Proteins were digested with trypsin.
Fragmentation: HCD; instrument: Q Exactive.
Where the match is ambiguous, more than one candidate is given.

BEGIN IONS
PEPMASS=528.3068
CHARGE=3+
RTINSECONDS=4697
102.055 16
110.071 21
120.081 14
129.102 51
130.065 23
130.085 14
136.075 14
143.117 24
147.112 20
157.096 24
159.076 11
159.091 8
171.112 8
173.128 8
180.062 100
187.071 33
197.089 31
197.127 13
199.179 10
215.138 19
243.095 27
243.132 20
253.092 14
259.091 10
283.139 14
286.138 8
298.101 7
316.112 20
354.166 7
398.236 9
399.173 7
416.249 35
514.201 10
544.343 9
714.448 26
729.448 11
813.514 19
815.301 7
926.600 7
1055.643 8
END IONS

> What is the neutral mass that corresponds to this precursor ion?
1581.899 Da, from (m/z − 1.00728) × 3.

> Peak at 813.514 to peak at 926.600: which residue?
The two peaks differ by 113.086; this matches leucine or isoleucine (L/I), residue mass 113.084.

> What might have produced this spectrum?
VGEEIEIVGIKPTAK
Posterior probability: 0.99

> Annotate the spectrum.
147.112 y1
416.249 y4
544.343 y5
714.448 y7
813.514 y8
926.600 y9
1055.643 y10
157.096 b2
286.138 b3
130.085 y1-NH3
398.236 y4-H2O
129.102 a2
298.101 int(GEE-H2O)
316.112 int(GEE)
102.055 immonium E